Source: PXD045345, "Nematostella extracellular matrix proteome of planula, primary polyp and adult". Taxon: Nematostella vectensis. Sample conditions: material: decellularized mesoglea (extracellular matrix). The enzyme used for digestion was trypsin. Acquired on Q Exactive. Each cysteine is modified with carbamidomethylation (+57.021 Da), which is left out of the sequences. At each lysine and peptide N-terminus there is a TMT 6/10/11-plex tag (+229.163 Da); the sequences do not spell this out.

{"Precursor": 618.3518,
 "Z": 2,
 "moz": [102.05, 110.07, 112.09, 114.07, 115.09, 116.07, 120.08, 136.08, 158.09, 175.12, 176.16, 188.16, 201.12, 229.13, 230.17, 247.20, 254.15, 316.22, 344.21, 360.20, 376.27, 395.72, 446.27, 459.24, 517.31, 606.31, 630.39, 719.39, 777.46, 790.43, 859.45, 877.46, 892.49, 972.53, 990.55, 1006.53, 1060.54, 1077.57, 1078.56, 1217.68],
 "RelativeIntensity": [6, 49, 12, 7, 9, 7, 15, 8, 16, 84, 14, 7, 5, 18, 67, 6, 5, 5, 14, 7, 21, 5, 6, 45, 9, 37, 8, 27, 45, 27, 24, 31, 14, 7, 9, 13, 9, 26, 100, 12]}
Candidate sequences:
#1 NDFIASLAR: confident
Monoisotopic mass: 1234.6873 Da
Precursor error: +1.4 ppm
Order taken from the database: none
Peak assignments:
175.12,y1
230.17,whole tag
777.46,y7
459.24,b2
606.31,b3
877.46,b6
719.39,b4
790.43,b5
859.45,b6-18
229.13,y2-17
158.09,y1-17
120.08,imm. F
344.21,b1
892.49,y8
112.09,imm. R-17
517.31,y5
990.55,b7
630.39,y6
972.53,b7-18
446.27,y4
316.22,a1
201.12,int SL